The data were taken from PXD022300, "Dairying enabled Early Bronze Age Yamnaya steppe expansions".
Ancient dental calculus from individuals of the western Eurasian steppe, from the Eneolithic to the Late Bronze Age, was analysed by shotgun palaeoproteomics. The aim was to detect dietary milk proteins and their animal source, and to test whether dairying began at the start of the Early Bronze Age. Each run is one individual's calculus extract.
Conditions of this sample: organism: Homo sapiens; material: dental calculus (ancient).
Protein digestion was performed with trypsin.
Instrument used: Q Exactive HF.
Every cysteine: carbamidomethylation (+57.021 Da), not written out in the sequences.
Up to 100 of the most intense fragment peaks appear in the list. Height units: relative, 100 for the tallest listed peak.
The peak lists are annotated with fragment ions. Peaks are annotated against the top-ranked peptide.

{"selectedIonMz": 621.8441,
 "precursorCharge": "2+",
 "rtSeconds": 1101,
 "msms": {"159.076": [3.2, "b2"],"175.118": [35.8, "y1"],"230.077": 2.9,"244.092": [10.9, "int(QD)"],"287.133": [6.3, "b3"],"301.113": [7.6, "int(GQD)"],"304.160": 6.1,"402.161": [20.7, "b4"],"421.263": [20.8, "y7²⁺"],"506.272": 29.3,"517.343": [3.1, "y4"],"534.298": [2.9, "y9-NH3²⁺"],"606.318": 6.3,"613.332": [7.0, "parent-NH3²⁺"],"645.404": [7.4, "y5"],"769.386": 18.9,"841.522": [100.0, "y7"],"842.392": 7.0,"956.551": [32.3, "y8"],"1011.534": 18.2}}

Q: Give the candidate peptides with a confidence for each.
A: TGQDPVQTLKR (0.99)

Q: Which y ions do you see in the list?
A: y1, y4, y5, y7 and y8.

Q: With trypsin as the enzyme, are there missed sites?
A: 1, C-terminal to K10.